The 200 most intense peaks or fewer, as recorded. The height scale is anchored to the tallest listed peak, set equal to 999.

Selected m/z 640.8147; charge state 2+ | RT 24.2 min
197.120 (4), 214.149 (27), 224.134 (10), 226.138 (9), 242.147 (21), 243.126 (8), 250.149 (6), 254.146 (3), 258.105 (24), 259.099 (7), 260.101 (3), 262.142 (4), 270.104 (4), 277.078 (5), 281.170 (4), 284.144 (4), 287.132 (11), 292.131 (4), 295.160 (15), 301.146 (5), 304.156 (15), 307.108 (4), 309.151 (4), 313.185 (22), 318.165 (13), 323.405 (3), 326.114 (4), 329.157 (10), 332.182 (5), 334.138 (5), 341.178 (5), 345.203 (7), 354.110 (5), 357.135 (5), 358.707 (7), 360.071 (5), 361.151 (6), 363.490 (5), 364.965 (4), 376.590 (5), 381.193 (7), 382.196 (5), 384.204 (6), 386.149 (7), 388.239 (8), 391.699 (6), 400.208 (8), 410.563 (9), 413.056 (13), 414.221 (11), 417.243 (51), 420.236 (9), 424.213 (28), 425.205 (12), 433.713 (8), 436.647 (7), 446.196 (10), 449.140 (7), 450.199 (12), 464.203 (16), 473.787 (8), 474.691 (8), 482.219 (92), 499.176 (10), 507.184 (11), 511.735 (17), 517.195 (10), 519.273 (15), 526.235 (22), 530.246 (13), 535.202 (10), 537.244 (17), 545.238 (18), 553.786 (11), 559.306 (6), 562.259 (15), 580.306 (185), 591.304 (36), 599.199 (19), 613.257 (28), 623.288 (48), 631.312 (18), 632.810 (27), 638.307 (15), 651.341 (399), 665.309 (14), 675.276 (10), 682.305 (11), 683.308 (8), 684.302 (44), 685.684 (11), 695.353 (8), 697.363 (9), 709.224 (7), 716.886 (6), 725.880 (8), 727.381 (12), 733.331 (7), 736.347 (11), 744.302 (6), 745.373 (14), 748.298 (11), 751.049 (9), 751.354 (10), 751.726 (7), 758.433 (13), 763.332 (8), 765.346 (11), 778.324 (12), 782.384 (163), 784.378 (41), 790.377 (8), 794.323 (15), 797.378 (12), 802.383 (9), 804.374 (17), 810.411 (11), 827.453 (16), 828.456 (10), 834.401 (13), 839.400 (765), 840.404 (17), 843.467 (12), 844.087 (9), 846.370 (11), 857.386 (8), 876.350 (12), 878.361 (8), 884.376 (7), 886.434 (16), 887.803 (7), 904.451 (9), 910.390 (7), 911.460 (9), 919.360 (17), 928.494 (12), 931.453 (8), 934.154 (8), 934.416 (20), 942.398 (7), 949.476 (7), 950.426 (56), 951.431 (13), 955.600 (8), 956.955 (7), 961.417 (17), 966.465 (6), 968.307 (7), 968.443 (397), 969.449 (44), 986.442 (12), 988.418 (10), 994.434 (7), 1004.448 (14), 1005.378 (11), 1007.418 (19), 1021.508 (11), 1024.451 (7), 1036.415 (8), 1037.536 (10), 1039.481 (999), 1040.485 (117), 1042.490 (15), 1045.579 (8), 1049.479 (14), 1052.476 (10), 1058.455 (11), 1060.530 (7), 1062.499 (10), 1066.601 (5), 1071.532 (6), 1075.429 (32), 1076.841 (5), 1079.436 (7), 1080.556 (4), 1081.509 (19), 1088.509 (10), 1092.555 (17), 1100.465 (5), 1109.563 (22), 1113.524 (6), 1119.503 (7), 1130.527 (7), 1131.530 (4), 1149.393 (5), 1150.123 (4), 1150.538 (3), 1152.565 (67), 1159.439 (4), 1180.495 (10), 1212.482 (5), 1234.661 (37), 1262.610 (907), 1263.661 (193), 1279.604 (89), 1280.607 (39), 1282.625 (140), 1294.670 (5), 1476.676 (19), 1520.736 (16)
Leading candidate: QIAEGMAYIER
Match confidence: 99%
Error: -6.4 ppm; Cleavages seen: 9 of 10; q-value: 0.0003; Neutral mass: 1279.615 Da; Order taken from the database: E10-R11
Assignments:
y(2)	304.156
y(3)	417.243
y(4)	580.306
y(5)	651.341
y(6)	782.384
y(6)++	391.699
y(7)	839.400
y(8)	968.443
y(9)	1039.481
y(10)	1152.565
b(2)	242.147
b(3)	313.185
y(2)-NH3	287.132
y(8)-H2O	950.426
y(9)-NH3++	511.735
b(4)-H2O	424.213
b(4)-NH3	425.205
b(5)-NH3	482.219
b(6)-NH3	613.257
b(7)-NH3	684.302
b(8)-H2O	846.370
b(10)-H2O	1088.509
precursor	1280.607
int AEG	258.105
int GMA	260.101
y(7) iso1	840.404
y(8)-H2O iso1	951.431
y(8) iso1	969.449
y(9) iso1	1040.485

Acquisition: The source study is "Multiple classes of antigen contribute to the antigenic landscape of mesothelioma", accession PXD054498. Taxon: Homo sapiens. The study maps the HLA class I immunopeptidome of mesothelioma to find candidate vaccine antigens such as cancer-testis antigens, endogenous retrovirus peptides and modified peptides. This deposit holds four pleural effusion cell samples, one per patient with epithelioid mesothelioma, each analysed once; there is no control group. Experimental condition: material: pleural effusion cells; clinical group: epithelioid malignant pleural mesothelioma; extract: HLA class I peptides (W6/32 immunoprecipitation). The peptides were analyzed without enzymatic digestion. The mass spectrometer was Bruker Daltonics timsTOF series.